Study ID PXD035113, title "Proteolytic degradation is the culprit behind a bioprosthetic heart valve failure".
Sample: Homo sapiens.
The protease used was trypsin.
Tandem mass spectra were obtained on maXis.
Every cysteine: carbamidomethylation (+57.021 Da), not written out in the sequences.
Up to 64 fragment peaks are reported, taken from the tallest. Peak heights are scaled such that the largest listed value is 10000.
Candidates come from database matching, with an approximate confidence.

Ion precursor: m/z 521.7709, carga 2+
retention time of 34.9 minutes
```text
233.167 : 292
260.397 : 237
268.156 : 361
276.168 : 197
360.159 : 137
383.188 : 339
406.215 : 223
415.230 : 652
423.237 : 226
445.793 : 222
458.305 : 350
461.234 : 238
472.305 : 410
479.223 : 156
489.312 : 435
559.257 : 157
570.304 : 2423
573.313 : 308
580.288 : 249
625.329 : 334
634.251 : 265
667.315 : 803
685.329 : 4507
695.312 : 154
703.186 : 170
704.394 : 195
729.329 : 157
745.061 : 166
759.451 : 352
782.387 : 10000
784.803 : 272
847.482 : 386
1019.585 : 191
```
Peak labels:
- 276.168: y2
- 423.237: y3
- 570.304: y4
- 685.329: y5
- 782.387: y6
- 406.215: y3-17
- 383.188: y6-17^2
- 233.167: a2
- 360.159: internal-FPD
Sequence: LFPDFFTR
Confidence: 99%
Other possibilities: none close
Monoisotopic mass: 1041.5284 Da
Intensity explained: 72%
Protein: Myeloblastin (PRTN3, P24158)
Position in protein: 228-235
Observed mass: 1041.527 Da